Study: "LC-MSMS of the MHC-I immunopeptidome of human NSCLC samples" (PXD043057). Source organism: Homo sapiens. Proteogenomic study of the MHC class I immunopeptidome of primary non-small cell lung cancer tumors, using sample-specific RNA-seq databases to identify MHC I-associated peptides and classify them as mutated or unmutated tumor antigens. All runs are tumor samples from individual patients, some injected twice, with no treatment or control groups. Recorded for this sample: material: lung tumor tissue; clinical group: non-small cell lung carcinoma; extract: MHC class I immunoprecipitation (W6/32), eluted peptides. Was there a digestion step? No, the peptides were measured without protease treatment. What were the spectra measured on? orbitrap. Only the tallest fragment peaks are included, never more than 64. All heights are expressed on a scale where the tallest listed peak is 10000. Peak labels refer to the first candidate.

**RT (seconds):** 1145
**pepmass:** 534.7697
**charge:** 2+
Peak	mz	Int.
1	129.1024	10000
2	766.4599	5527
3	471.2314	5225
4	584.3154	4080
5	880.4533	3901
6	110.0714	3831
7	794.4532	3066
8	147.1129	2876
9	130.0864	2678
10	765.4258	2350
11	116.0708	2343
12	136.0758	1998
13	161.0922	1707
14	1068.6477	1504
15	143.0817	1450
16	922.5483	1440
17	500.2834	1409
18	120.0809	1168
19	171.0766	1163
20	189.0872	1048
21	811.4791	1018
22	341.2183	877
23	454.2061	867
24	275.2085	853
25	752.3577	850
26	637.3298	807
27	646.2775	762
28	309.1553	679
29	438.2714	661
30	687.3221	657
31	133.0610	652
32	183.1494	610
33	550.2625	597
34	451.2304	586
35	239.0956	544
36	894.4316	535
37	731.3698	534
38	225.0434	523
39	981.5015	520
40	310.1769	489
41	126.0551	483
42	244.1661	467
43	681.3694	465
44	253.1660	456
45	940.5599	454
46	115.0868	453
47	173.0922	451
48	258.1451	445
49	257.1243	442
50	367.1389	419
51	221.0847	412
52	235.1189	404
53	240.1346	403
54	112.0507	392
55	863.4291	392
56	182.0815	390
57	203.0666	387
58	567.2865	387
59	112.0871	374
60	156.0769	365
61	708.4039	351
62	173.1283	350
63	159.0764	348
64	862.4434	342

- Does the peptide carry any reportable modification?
  None to report.

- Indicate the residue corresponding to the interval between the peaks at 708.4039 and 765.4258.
  With a residue mass of 57.0215, glycine (G) matches the gap of 57.0219.

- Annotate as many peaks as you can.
  y1-H2O	129.1024
y7	880.4533
y1	147.1129
y1-NH3	130.0864
y6	765.4258
imm. Y	136.0758
a2	161.0922
b2-H2O	171.0766
b2	189.0872
b6	646.2775
y8	981.5015
y2	310.1769
y7-NH3	863.4291
imm. R-NH3	112.0871
y5	708.4039
y7-H2O	862.4434

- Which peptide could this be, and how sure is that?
  STDGERLYK
Confidence: confident, 99%

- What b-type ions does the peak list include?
  b2 and b6.

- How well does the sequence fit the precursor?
  With a calculated m/z of 534.7696, the error comes to +0.1 ppm.